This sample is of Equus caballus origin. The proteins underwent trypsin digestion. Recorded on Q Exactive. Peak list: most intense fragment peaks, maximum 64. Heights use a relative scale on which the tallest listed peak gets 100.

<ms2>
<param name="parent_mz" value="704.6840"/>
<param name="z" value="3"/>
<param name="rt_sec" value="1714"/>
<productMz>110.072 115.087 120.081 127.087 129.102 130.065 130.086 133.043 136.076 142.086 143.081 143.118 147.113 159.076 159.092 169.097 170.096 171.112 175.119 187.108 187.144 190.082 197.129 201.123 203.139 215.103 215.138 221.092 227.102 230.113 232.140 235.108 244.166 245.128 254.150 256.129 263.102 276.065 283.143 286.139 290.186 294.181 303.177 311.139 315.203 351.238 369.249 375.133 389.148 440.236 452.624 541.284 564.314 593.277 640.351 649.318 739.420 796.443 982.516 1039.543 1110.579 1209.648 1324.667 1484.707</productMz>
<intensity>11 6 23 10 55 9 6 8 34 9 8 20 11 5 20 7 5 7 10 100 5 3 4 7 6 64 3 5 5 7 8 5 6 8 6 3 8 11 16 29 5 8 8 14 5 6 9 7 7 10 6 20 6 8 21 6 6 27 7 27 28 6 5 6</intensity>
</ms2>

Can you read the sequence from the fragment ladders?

The precursor at m/z 704.6840 with charge 3+ has a neutral mass of 2111.030 Da.

y ions read from the C-terminal end; the starting point is water plus a proton (19.018):
y1 175.119: +156.101 = R
y2 232.140: +57.021 = G
y3 303.177: +71.037 = A
y4 440.236: +137.059 = H
y5 541.284: +101.048 = T
y6 640.351: +99.067 = V
y7 739.420: +99.069 = V
y8 796.443: +57.023 = G
y9 982.516: +186.073 = W
y10 1039.543: +57.027 = G
y11 1110.579: +71.036 = A
y12 1209.648: +99.069 = V
y13 1324.667: +115.019 = D
y14 1484.707: +160.040 = C(+57.02)
Difference between MH+ and the last y ion: 627.33 = a gap, left open

b ladder, starting at 1.007 for a proton, read from the N-terminus:
b2 215.103: +214.096 = possibly D + V
b3 286.139: +71.036 = A

The complement of y 1484.707 lies 342.20 from b 286.139: possibly R + W

These singly charged ions give only part of the sequence: [214.096 Da]A[342.20 Da]C[Carbamidomethyl]DVAGWGVVTHAGR.

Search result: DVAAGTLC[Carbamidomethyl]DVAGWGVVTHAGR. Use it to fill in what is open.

- DV: calculated 214.095, observed 214.096
- AGTL: calculated 342.190, observed 342.20
Its calculated mass is 2111.022 Da, and the precursor gives 2111.030.

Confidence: 99%
Peaks accounted for:
- y1, 175.119
- y2, 232.140
- y3, 303.177
- y4, 440.236
- y5, 541.284
- y6, 640.351
- y7, 739.420
- y8, 796.443
- y9, 982.516
- y10, 1039.543
- y11, 1110.579
- y12, 1209.648
- y13, 1324.667
- y14, 1484.707
- b2, 215.103
- b3, 286.139
- a2, 187.108
- internal AA-CO, 115.087
- internal AA, 143.081
- internal VA-CO, 143.118
- internal GT, 159.076
- internal VA, 171.112
- internal TL-CO, 187.144
- internal TL-H2O, 197.129
- internal VT, 201.123
- internal TL, 215.138
- internal AGT, 230.113
- internal C[Carbamidomethyl]D, 276.065
- internal C[Carbamidomethyl]DV, 375.133
- internal LC[Carbamidomethyl]D, 389.148
- imm(H), 110.072
- imm(C(cam)), 133.043
- imm(W), 159.092